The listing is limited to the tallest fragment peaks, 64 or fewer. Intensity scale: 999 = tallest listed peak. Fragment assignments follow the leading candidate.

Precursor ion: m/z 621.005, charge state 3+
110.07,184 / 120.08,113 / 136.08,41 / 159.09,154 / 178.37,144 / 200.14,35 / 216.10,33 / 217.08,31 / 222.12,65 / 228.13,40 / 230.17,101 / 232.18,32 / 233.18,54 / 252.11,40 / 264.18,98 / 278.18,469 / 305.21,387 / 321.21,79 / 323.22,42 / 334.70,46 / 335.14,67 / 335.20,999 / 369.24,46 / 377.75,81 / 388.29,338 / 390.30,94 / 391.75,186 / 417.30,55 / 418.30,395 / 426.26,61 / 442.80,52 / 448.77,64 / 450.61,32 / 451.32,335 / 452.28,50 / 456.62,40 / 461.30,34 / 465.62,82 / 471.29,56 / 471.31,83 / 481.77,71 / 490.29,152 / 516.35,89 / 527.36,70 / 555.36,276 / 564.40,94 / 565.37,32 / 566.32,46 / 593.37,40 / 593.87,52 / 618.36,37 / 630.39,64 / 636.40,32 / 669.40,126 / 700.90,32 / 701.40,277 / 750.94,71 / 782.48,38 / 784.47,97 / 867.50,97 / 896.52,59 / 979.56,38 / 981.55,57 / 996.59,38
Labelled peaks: y3 (784.47), b1 (418.30), b2 (555.36), b2++ (278.18), b3 (669.40), b3++ (335.20), b4 (782.48), b4++ (391.75), b5 (896.52), b5++ (448.77), y4-H3PO4 (867.50), y5-H3PO4 (981.55), b6-H3PO4 (979.56), b6-H3PO4++ (490.29), a1 (390.30), a2 (527.36), internal-NL-CO (200.14), internal-NL (228.13), internal-HN (252.11), immonium H (110.07), immonium F (120.08), immonium W (159.09), whole tag (305.21)
Putative peptide: [TMTpro]-LHNLNT[Phospho]K[TMTpro]WF
Confidence in the match: almost certain, 99%
PTMs: a TMTpro tag on the N-terminus, phosphorylation on T6 and a TMTpro tag on K7 | Molecular formula: C72[13C]14H132N17[15N]4O22P | Bonds covered: 6 of 8 | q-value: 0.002 | Termini: one end was not made by the enzyme

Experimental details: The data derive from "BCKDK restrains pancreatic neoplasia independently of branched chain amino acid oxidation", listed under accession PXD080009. Biological source: Mus musculus. Mouse pancreas tissue from a KRAS G12D PanIN model was analysed to study the role of BCKDK and BCKDH complex loss in pancreatic neoplasia. Phosphopeptides were enriched and quantified with TMT 16-plex labelling. Recorded for this sample: material: pancreas tissue; extract: phosphopeptide enrichment (Fe-NTA). The digestion used trypsin. The instrument was Orbitrap Fusion Lumos, and the fragmentation method was HCD.